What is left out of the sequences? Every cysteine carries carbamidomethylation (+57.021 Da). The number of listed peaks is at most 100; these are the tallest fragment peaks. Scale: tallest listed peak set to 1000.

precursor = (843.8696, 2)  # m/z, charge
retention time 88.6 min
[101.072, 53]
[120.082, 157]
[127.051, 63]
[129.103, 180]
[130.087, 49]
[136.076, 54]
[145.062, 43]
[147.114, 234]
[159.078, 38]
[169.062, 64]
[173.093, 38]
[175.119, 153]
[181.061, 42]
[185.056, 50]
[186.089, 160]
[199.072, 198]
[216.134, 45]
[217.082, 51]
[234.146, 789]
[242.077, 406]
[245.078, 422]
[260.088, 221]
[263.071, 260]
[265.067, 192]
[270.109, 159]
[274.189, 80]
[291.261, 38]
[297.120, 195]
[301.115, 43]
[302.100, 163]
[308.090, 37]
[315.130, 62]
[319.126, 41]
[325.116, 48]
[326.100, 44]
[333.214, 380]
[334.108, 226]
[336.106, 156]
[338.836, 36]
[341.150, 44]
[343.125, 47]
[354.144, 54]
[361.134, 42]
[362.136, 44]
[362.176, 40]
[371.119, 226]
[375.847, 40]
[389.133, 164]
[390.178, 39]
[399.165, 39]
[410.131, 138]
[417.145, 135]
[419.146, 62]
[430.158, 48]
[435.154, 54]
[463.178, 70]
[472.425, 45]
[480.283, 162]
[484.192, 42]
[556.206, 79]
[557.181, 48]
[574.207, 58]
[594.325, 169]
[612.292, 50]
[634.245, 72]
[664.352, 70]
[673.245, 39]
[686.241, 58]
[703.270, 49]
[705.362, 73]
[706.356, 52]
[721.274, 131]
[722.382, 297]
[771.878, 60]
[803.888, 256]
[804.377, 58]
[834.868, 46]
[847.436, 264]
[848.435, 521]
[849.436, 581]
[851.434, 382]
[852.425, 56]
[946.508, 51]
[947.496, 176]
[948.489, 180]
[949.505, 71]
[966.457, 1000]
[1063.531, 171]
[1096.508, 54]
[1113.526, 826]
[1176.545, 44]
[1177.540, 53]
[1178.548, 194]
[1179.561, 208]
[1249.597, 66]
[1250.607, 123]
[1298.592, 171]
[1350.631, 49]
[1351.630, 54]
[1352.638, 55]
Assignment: GSDEGQFN(+0.98)EQNFVSK [secure]
PTMs: deamidation on N8
Matched intensity: 55%
Bonds covered: 12 of 14
From protein: 3-oxoacyl-[acyl-carrier-protein] synthase, mitochondrial (OXSM, Q9NWU1)
Position in protein: 95-109
Organism: Homo sapiens
Measured neutral mass: 1685.725 Da
Stretches of unproven order: G1-S2, G5-Q6
Peak identities:
101.072,imm(Q)
120.082,imm(F)
127.051,b2-18
129.103,y1-18
130.087,y1-17
145.062,b2
147.114,y1
186.089,internal GQ
216.134,y2-18
217.082,internal DE-28
234.146,y2
242.077,b3-18
245.078,internal DE
260.088,b3
297.120,internal EGQ-18
302.100,internal DEG
315.130,internal EGQ
333.214,y3
361.134,a4
371.119,b4-18
389.133,b4
390.178,internal QNF
430.158,internal DEGQ
480.283,y4
556.206,b6-18
557.181,b6-17
574.207,b6
594.325,y5
612.292,y10-18^2+
703.270,b7-18
705.362,y6-17
721.274,b7
722.382,y6
834.868,precursor-18^2+
851.434,y7
966.457,y8
1096.508,y9-17
1113.526,y9
1298.592,y11

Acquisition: Source species: Homo sapiens. Sample conditions: method: Q Exactive, LC-MS/MS. Peptides were produced with trypsin as the protease. Fragmentation used: HCD.